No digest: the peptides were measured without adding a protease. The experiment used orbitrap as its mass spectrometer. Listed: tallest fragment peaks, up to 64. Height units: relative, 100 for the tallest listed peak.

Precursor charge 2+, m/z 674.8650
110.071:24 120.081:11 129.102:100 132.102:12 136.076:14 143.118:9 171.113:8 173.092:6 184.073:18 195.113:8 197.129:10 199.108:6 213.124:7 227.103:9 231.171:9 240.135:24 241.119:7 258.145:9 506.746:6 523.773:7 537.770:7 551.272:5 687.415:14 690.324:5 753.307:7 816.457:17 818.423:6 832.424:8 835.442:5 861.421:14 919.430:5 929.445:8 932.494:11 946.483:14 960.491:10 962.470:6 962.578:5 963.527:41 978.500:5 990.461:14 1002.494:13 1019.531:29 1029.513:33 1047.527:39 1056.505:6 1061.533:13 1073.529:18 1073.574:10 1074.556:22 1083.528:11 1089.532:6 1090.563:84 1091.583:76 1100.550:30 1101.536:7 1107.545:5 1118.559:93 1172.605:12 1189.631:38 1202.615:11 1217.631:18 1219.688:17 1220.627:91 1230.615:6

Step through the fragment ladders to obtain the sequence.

Precursor record: m/z 674.8650 | charge 2+ | neutral mass 1347.715 Da.

Series: y; read from: C-terminus; start: water plus a proton (19.018):
y1 132.102: +113.084 = L/I
y2 231.171: +99.069 = V
y(n) 687.415: +456.244 = residues not identified by this step
y(n) 816.457: +129.042 = E
y(n) 963.527: +147.070 = F
y(n) 1091.583: +128.056 = Q
y(n) 1220.627: +129.044 = E
Last y ion to whole peptide (MH+): 128.10 = K

The b ladder begins at 1.007 (a proton) and is read from the N-terminus:
b2 258.145: +257.138 = a gap that could be E + K, or R + T
b(n) 818.423: +560.278 = residues not identified by this step
b(n) 946.483: +128.060 = Q
b(n) 1047.527: +101.044 = T
b(n) 1118.559: +71.032 = A
b(n) 1217.631: +99.072 = V
(MH+ - H2O) less the final b ion: 113.08 = L/I

Across the two ladders, b 818.423 to the complement of y 687.415: 156.11 = R

Sequence matched: KEQFERQTAVL (theoretical mass 1347.715 Da). The mass differences alone cannot distinguish L from I.

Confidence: very high, 99%
Fragment matches: 1118.559 (b9); 1220.627 (y10); 1090.563 (a9); 1091.583 (y9); 963.527 (y8); 1047.527 (b8); 1189.631 (a10); 1029.513 (b8-H2O); 1100.550 (b9-H2O); 1019.531 (a8); 240.135 (b2-H2O); 1074.556 (y9-NH3); 1217.631 (b10); 816.457 (y7); 687.415 (y6); 946.483 (b7); 132.102 (y1); 120.081 (Imm-F); 1202.615 (y10-H2O); 1073.574 (y9-H2O); 258.145 (b2); 231.171 (y2); 143.118 (AV-CO internal); 929.445 (b7-NH3); 171.113 (AV internal); 1101.536 (b9-NH3); 241.119 (b2-NH3); 173.092 (TA internal); 818.423 (b6); 551.272 (b9-NH3(2+))